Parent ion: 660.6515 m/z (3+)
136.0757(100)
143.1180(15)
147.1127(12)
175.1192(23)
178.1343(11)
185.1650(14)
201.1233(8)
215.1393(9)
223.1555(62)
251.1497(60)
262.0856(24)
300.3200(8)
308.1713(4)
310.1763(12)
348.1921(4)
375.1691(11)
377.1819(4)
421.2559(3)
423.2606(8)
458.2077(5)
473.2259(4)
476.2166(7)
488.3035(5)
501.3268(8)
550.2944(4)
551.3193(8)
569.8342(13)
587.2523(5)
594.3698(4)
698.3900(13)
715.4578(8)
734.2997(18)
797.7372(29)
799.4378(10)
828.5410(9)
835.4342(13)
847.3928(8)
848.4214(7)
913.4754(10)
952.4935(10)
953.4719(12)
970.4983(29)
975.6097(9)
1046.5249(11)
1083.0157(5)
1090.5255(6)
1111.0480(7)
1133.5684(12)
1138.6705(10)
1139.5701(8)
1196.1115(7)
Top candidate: NM[+15.9949]LTEELYGNTFQLYK
Certainty: almost certain
Theoretical neutral mass: 1978.9346 Da
Bonds covered: 13 of 15
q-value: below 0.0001
Neutral mass: 1978.933 Da
Order not fixed by the main ion series: N1-M2
Peak identities: 136.0757 (immonium Y); 970.4983 (y8); 262.0856 (b2); 734.2997 (b6); 698.3900 (y5); 953.4719 (y8-NH3); 147.1127 (y1); 310.1763 (y2); 1133.5684 (y9); 375.1691 (b3); 952.4935 (y8-H2O); 913.4754 (y7); 799.4378 (y6); 215.1393 (internal LT); 847.3928 (b7); 551.3193 (y4); 423.2606 (y3); 476.2166 (b4); 587.2523 (b5-H2O); 458.2077 (b4-H2O); 377.1819 (internal TFQ); 473.2259 (internal LTEE)

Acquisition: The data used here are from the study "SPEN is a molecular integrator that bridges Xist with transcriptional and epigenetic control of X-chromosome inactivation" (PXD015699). Biological source: Mus musculus. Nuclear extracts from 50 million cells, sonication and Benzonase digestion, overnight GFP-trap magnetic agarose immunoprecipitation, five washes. Digest: trypsin. Spectra were recorded on Q Exactive HF-X using HCD fragmentation.